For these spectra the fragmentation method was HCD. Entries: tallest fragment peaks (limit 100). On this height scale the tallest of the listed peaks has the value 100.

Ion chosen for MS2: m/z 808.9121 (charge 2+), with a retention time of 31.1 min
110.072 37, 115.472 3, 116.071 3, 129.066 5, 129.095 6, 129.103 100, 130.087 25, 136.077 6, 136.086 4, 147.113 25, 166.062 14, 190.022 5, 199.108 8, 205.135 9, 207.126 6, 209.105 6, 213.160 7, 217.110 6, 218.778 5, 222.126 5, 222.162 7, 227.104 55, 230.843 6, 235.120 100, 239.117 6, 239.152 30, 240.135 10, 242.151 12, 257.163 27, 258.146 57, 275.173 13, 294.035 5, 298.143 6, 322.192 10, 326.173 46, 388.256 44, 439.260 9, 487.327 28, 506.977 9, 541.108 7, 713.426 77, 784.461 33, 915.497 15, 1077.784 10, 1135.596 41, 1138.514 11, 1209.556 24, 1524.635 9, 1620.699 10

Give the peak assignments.
147.11 (y(1)), 275.17 (y(2)), 388.26 (y(3)), 487.33 (y(4)), 713.43 (y(6)), 784.46 (y(7)), 915.50 (y(8)), 1135.60 (y(10)), 129.10 (y(1)-H2O), 130.09 (y(1)-NH3), 257.16 (y(2)-H2O), 258.15 (y(2)-NH3), 298.14 (internal-APE), 326.17 (internal-PEV), 439.26 (internal-PEVL), 110.07 (H immonium), 136.08 (Y immonium)

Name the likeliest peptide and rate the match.
SVGTHGYMAPEVLQK
Conf.: 0.99

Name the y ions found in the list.
y1, y2, y3, y4, y6, y7, y8 and y10.